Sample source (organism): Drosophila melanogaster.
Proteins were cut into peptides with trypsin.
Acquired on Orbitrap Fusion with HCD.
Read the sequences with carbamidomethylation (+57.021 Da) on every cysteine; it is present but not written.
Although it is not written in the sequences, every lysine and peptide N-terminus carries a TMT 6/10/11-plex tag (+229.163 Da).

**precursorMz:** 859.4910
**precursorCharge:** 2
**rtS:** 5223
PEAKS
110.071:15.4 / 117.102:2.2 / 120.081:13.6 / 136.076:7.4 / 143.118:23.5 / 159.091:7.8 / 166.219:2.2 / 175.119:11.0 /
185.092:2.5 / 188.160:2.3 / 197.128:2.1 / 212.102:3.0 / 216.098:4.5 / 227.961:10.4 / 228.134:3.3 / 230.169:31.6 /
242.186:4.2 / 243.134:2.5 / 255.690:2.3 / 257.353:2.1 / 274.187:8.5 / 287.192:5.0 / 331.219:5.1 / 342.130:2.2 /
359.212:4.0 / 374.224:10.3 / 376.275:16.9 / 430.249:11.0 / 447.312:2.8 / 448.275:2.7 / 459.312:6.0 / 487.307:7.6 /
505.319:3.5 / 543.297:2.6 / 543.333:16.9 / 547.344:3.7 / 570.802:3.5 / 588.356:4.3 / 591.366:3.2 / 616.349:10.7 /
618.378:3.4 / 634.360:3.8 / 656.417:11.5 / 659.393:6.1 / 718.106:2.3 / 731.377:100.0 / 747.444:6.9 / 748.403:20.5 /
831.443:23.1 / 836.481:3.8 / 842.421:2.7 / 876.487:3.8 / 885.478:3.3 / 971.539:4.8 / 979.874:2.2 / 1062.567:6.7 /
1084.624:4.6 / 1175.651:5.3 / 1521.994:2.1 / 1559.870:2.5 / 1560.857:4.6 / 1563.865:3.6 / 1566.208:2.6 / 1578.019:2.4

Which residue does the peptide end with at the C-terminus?
The residue is lysine (K).

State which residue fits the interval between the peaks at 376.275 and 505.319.
The distance between the peaks is 129.044, which fits the residue mass of glutamate (E), 129.043.

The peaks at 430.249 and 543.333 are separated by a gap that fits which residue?
Delta = 113.084; match: leucine or isoleucine (L/I) (residue mass 113.084).

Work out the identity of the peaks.
- y1 +K, 376.28
- y2 +E, 505.32
- y3 +E, 634.36
- y4 +L, 747.44
- y5 +E, 876.49
- y6 +W, 1062.57
- y7 +L, 1175.65
- b1 +E, 359.21
- b2 +A, 430.25
- b3 +L, 543.33
- b4 +L, 656.42
- b6 +WE, 971.54
- b7 +L, 1084.62
- y2-18, 487.31
- y3-18, 616.35
- a1, 331.22
- imm(W), 159.09
- tag ion, 230.17

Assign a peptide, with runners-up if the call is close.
{"EALLWELEEK": "very strong, 99%"}

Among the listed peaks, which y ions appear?
y1, y2, y3, y4, y5, y6 and y7.